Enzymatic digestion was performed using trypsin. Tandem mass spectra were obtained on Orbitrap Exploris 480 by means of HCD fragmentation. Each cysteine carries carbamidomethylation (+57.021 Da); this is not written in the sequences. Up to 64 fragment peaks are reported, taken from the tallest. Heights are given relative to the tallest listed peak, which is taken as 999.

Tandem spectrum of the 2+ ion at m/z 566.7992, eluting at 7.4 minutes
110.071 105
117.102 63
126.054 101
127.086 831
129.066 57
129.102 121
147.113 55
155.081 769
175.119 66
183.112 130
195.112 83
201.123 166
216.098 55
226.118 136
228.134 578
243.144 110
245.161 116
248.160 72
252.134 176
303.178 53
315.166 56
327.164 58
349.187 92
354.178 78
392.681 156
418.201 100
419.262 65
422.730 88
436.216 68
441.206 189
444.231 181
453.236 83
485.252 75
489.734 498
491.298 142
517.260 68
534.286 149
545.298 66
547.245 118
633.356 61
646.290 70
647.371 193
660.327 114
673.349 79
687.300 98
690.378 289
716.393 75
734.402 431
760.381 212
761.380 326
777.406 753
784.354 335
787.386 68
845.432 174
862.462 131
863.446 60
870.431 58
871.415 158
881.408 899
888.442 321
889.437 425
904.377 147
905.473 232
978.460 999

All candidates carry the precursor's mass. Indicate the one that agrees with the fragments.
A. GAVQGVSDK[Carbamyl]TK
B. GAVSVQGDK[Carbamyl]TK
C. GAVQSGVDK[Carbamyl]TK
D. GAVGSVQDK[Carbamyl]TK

Option C.

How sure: 0.90
Peaks accounted for: 147.113: y1 | 248.160: y2 | 419.262: y3 | 534.286: y4 | 633.356: y5 | 690.378: y6 | 777.406: y7 | 905.473: y8 | 453.236: y8^2 | 129.066: b2 | 228.134: b3 | 129.102: y1-H2O | 517.260: y4-NH3 | 673.349: y6-NH3 | 760.381: y7-NH3 | 888.442: y8-NH3 | 444.231: y8-H2O^2 | 315.166: internal-VQS